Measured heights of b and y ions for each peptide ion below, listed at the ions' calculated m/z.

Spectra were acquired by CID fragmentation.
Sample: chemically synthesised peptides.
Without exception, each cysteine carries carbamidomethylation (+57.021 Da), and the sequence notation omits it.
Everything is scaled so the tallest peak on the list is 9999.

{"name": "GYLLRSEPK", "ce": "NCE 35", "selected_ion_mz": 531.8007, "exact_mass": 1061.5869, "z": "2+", "peak_list": [[221.0921, 455, "b2"], [230.6237, 1, "y4^2"], [244.1656, 4914, "y2"], [302.1843, 1, "b5^2"], [308.6743, 4, "y5^2"], [334.1761, 413, "b3"], [345.7003, 12, "b6^2"], [365.2163, 125, "y6^2"], [373.2082, 60, "y3"], [410.2216, 47, "b7^2"], [421.7584, 984, "y7^2"], [447.2602, 46, "b4"], [458.7480, 283, "b8^2"], [460.2402, 286, "y4"], [503.2900, 247, "y8^2"], [603.3613, 469, "b5"], [616.3413, 595, "y5"], [690.3933, 329, "b6"], [729.4254, 1140, "y6"], [819.4359, 9999, "b7"], [842.5094, 882, "y7"], [916.4887, 185, "b8"], [1005.5728, 2, "y8"]]}

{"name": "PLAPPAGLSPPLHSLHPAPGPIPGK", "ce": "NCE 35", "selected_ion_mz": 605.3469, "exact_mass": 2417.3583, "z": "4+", "peak_list": [[204.1343, 27, "y2"], [211.1441, 826, "b2"], [256.1656, 30, "y5^2"], [282.1812, 1293, "b3"], [301.1870, 839, "y3"], [333.2027, 1128, "y7^2"], [361.8818, 37, "y11^3"], [368.7213, 24, "y8^2"], [379.2340, 297, "b4"], [390.8925, 75, "y12^3"], [414.2711, 75, "y4"], [417.2476, 1171, "y9^2"], [436.5788, 273, "y13^3"], [474.2735, 271, "y14^3"], [476.2867, 266, "b5"], [485.7771, 116, "y10^2"], [511.3239, 197, "y5"], [529.2998, 512, "b16^3"], [538.9753, 9999, "y16^3"], [542.3191, 152, "y11^2"], [547.3239, 508, "b6"], [561.6508, 1332, "b17^3"], [567.9860, 4001, "y17^3"], [568.3453, 4001, "y6"], [585.3298, 5239, "b18^3"], [585.8351, 5239, "y12^2"], [624.6879, 486, "y19^3"], [624.8586, 486, "b13^2"], [636.6879, 213, "b20^3"], [648.3669, 91, "y20^3"], [654.3646, 286, "y13^2"], [665.3981, 3178, "y7"], [668.3746, 153, "b14^2"], [680.7178, 967, "y21^3"], [710.9066, 263, "y14^2"], [717.4294, 1293, "b8"], [724.9166, 235, "b15^2"], [736.7478, 9760, "y23^3"], [759.4330, 2693, "y15^2"], [793.4461, 1583, "b16^2"], [804.4614, 2082, "b9"], [807.9594, 9550, "y16^2"], [833.4880, 527, "y9"], [841.9725, 298, "b17^2"], [851.4754, 3381, "y17^2"], [877.4910, 1016, "b18^2"], [901.5142, 51, "b10"], [936.5281, 420, "y19^2"], [954.5281, 334, "b20^2"], [970.5469, 41, "y10"], [972.0467, 47, "y20^2"], [998.5670, 7, "b11"], [1020.5731, 738, "y21^2"], [1059.5966, 35, "b22^2"], [1069.0995, 15, "y22^2"], [1111.6510, 29, "b12"], [1170.6630, 14, "y12"]]}

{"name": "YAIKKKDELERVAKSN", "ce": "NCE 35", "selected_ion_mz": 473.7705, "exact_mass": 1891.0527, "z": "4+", "peak_list": [[133.0608, 16, "y1"], [202.1321, 159, "b5^3"], [210.1161, 23, "y4^2"], [220.0928, 381, "y2"], [225.4697, 59, "y6^3"], [235.1077, 2976, "b2"], [244.8304, 135, "b6^3"], [268.4839, 85, "y7^3"], [283.1727, 41, "b7^3"], [306.1785, 41, "y8^3"], [326.1869, 47, "b8^3"], [337.7008, 922, "y6^2"], [348.1878, 517, "y3"], [348.1918, 517, "b3"], [349.1927, 305, "y9^3"], [366.7420, 3901, "b6^2"], [387.5350, 286, "y10^3"], [402.2221, 523, "y7^2"], [419.2249, 707, "y4"], [424.2554, 3176, "b7^2"], [430.2334, 2375, "y11^3"], [458.7642, 3401, "y8^2"], [458.9295, 3401, "b11^3"], [476.2867, 98, "b4"], [488.7767, 484, "b8^2"], [491.9523, 127, "b12^3"], [515.6300, 9999, "y13^3"], [515.6313, 9999, "b13^3"], [518.2933, 403, "y5"], [523.2855, 3432, "y9^2"], [545.3188, 340, "b9^2"], [558.3297, 1226, "b14^3"], [577.0037, 7109, "y15^3"], [580.7990, 6362, "y10^2"], [604.3817, 844, "b5"], [609.8401, 723, "b10^2"], [644.8464, 3237, "y11^2"], [674.3944, 172, "y6"], [687.8906, 90, "b11^2"], [708.8939, 3654, "y12^2"], [732.4767, 143, "b6"], [737.4248, 76, "b12^2"], [772.9414, 1424, "y13^2"], [772.9434, 1424, "b13^2"], [803.4370, 126, "y7"], [829.4834, 34, "y14^2"], [836.9908, 120, "b14^2"], [847.5036, 69, "b7"], [916.5211, 55, "y8"], [976.5462, 9, "b8"], [1045.5636, 11, "y9"], [1160.5906, 37, "y10"], [1288.6855, 5, "y11"]]}

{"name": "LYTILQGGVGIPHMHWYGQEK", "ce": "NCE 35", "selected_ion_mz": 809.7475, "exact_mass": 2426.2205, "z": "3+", "peak_list": [[231.1214, 4, "y4^2"], [276.1554, 27, "y2"], [277.1547, 416, "b2"], [312.6530, 2, "y5^2"], [378.2024, 659, "b3"], [404.2140, 27, "y3"], [461.2354, 189, "y4"], [474.2221, 357, "y7^2"], [491.2864, 528, "b4"], [539.7424, 116, "y8^2"], [604.3705, 582, "b5"], [624.2988, 210, "y5"], [656.7982, 6425, "y10^2"], [675.3824, 38, "b13^2"], [713.3403, 3349, "y11^2"], [732.4291, 857, "b6"], [741.8510, 4221, "y12^2"], [789.4505, 553, "b7"], [791.3852, 1374, "y13^2"], [810.3781, 16, "y6"], [846.4720, 146, "b8"], [902.4718, 91, "b16^2"], [912.4359, 6279, "y16^2"], [945.5404, 479, "b9"], [947.4370, 331, "y7"], [968.9780, 9999, "y17^2"], [984.0035, 168, "b17^2"], [1002.5618, 780, "b10"], [1076.5435, 8232, "b19^2"], [1078.4774, 439, "y8"], [1115.6459, 766, "b11"], [1212.6987, 17, "b12"], [1215.5364, 45, "y9"], [1312.5891, 857, "y10"], [1349.7576, 44, "b13"], [1425.6732, 16, "y11"], [1480.7981, 14, "b14"], [1482.6947, 27, "y12"], [1581.7631, 3, "y13"], [1617.8569, 2, "b15"], [1695.8060, 6, "y15"], [1823.8646, 2, "y16"]]}

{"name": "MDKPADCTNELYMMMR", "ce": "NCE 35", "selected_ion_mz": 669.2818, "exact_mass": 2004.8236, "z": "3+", "peak_list": [[219.1036, 83, "y3^2"], [236.6149, 3, "b4^2"], [247.0747, 134, "b2"], [272.1334, 43, "b5^2"], [284.6238, 260, "y4^2"], [306.1594, 685, "y2"], [329.6469, 31, "b6^2"], [366.1555, 477, "y5^2"], [375.1697, 532, "b3"], [409.6622, 132, "b7^2"], [422.6975, 282, "y6^2"], [437.1999, 2066, "y3"], [460.1860, 252, "b8^2"], [472.2224, 120, "b4"], [487.2188, 93, "y7^2"], [517.2075, 721, "b9^2"], [543.2595, 535, "b5"], [544.2403, 405, "y8^2"], [568.2404, 4885, "y4"], [581.7288, 2839, "b10^2"], [594.7642, 342, "y9^2"], [638.2708, 4812, "b11^2"], [658.2865, 809, "b6"], [674.7795, 93, "y10^2"], [719.8025, 1528, "b12^2"], [731.3037, 9999, "y5"], [732.2929, 2484, "y11^2"], [767.8115, 278, "y12^2"], [785.3228, 1159, "b13^2"], [816.3379, 2236, "y13^2"], [818.3171, 403, "b7"], [844.3878, 3181, "y6"], [850.8430, 814, "b14^2"], [880.3854, 1252, "y14^2"], [916.3632, 687, "b15^2"], [919.3648, 677, "b8"], [937.8988, 1516, "y15^2"], [973.4304, 1001, "y7"], [1033.4077, 381, "b9"], [1087.4733, 569, "y8"], [1162.4503, 490, "b10"], [1188.5210, 86, "y9"], [1275.5344, 317, "b11"], [1348.5516, 22, "y10"], [1438.5978, 55, "b12"], [1463.5786, 5, "y11"], [1569.6382, 3, "b13"]]}